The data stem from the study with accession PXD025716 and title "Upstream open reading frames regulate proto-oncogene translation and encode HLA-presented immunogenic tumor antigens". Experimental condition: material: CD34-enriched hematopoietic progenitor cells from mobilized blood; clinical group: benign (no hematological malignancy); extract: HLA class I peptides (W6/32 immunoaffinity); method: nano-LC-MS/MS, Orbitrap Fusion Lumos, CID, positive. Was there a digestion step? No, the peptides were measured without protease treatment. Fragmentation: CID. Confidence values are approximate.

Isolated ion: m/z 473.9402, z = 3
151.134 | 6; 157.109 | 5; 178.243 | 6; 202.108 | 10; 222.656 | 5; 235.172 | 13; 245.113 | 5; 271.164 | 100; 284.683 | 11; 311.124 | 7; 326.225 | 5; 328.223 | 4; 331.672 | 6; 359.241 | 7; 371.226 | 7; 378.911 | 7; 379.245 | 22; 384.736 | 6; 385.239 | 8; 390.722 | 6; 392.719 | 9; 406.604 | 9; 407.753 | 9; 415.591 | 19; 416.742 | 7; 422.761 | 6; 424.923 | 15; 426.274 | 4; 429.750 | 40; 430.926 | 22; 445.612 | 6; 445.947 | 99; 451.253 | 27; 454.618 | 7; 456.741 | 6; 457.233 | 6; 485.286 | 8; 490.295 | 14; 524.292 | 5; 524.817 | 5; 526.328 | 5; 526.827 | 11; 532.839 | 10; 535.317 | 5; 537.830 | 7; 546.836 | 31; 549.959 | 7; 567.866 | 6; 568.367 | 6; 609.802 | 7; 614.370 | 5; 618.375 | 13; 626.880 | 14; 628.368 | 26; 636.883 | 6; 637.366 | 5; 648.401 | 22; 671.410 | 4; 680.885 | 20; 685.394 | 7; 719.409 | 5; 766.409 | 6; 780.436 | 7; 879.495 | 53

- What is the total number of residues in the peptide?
  11 amino acid residues.

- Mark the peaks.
  271.164 [b4 2+] | 879.495 [y7] | 546.836 [b9-NH3 2+] | 628.368 [b10-NH3 2+] | 490.295 [b8-NH3 2+] | 311.124 [y2] | 636.883 [b10 2+] | 766.409 [y6] | 524.292 [b4-NH3] | 157.109 [b2 2+]

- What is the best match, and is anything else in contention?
  - RRLDIVRSLYE	99%

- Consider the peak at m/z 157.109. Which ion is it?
  m/z 157.109 is assigned as b2 2+, that is, the first 2 residues (RR), charge 2+.